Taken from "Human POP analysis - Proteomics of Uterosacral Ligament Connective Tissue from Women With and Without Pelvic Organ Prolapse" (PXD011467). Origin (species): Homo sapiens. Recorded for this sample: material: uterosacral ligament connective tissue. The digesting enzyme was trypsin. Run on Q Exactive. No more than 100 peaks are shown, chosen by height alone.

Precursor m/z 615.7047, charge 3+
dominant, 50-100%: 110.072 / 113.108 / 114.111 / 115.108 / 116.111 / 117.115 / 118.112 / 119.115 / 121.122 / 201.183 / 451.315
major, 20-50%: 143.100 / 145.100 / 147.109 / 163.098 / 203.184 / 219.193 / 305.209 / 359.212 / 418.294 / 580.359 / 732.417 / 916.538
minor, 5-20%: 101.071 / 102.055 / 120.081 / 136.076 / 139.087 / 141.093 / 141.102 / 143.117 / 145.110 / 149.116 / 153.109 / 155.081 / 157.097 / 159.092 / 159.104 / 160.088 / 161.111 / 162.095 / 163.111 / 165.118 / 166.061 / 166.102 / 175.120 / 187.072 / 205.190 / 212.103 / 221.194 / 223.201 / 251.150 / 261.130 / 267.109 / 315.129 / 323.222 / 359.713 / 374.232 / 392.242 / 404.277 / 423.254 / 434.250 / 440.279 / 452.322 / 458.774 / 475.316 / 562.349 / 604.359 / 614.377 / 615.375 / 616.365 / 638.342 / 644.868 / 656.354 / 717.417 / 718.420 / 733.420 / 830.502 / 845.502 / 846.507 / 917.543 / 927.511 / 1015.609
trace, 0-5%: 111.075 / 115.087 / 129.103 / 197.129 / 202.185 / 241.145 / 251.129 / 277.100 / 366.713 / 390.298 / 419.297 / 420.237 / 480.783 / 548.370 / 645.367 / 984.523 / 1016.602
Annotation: 101.071 Imm-Q | 102.055 Imm-E | 110.072 Imm-H | 111.075 Imm-H isotope | 113.108 tag reporter | 114.111 tag reporter | 115.108 tag reporter | 116.111 tag reporter | 117.115 tag reporter | 118.112 tag reporter | 119.115 tag reporter | 121.122 tag reporter | 305.209 whole tag | 315.129 int(GEQ) | 359.212 y3 2+ | 359.713 y3 2+ isotope | 390.298 a1 | 418.294 b1 | 419.297 b1 isotope | 451.315 y1 | 452.322 y1 isotope | 475.316 b2 | 562.349 y2-H2O | 580.359 y2 | 604.359 b3 | 717.417 y3 | 718.420 y3 isotope | 732.417 b4 | 733.420 b4 isotope | 830.502 y4 | 845.502 b5 | 846.507 b5 isotope | 916.538 b6 | 917.543 b6 isotope | 1015.609 b7
Possible sequences:
1. [+304.2054]-LGEQIAVIHEK[+304.2054] [99%]
Modifications: an iTRAQ 8-plex tag on the N-terminus and an iTRAQ 8-plex tag on K11
Share of listed intensity explained: 60%
Backbone bonds with an ion: 10 of 10
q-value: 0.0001
From protein: Utrophin (UTRN, P46939)
Protein's organism: Homo sapiens
Measured neutral mass: 1844.092 Da